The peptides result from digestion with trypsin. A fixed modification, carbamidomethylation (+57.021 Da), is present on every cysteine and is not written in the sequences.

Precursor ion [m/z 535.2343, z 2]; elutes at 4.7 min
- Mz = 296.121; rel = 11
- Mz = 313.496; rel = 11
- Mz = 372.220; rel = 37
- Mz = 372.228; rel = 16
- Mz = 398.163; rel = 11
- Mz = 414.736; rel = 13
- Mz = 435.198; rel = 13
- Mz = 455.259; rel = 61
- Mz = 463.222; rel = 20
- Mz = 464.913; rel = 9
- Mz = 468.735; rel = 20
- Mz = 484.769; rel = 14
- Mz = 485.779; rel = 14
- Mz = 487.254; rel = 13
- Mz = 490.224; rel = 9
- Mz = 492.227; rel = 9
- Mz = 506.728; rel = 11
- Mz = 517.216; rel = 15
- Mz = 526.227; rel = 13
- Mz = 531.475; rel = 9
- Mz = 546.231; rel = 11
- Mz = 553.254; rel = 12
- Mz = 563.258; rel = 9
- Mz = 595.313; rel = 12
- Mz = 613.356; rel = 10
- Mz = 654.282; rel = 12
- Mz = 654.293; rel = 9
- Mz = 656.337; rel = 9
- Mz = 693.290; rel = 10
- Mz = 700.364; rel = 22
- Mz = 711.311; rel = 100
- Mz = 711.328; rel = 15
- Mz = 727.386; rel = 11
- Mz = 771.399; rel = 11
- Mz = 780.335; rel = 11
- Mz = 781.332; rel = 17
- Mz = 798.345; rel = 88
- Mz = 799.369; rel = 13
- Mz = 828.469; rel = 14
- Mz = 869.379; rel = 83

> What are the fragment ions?
- y3 +PQK, 372.220
- y5 +TT[+79.9663], 654.282
- y6 +G, 711.311
- y7 +S, 798.345
- y8 +A, 869.379
- y8^2+, 435.198
- b6, 517.216
- y4-98, 455.259
- y6-18, 693.290
- y7-98, 700.364
- y7-18, 780.335
- y8-98, 771.399
- b5-18, 398.163
- precursor-18^2+, 526.227

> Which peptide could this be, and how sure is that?
EAASGTT[+79.9663]PQK (prob. 0.95)